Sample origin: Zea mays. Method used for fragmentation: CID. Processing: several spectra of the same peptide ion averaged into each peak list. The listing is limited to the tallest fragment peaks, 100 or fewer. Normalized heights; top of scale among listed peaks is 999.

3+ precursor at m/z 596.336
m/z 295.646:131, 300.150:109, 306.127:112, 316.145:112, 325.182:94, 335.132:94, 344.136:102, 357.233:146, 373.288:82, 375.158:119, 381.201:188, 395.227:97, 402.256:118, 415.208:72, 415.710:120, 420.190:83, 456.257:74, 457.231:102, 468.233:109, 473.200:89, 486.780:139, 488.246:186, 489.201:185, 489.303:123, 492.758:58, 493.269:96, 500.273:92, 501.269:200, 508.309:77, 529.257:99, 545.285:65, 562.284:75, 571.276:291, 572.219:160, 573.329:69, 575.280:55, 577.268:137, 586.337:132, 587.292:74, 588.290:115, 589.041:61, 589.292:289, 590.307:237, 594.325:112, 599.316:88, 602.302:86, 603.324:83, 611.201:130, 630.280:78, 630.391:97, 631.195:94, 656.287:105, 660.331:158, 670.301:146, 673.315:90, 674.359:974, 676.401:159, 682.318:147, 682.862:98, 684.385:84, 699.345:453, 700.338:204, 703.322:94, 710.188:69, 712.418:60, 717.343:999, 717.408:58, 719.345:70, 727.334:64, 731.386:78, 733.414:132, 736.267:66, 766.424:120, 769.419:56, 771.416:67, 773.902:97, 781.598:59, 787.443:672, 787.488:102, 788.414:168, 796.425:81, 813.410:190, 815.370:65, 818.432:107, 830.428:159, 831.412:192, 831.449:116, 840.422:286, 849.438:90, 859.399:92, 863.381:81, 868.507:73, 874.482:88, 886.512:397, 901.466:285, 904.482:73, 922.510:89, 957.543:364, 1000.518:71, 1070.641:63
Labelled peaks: y_5 = 603.32 | y_6 = 674.36 | y_7 = 787.44 | y_8 = 886.51 | y_9 = 957.54 | y_10 = 1070.64 | b_3 = 325.18 | b_4 = 488.25 | b_5 = 589.29 | b_6 = 717.34 | b_7 = 830.43 | b_8 = 901.47 | b_9 = 1000.52 | y_7-H2O = 769.42 | y_8-H2O = 868.51 | b_5-H2O = 571.28 | b_6-H2O = 699.35 | b_6-NH3 = 700.34 | b_7-NH3 = 813.41 | int LAD = 300.15 | int DDI = 344.14
Top candidate: PINYTQIAVLADDILK
Certainty: confident
Molecular formula: C82H135N19O25 | Share of listed intensity explained: 42% | Backbone bonds with an ion: 9 of 15 | Residues the ladder does not order: P1-N3, D12-K16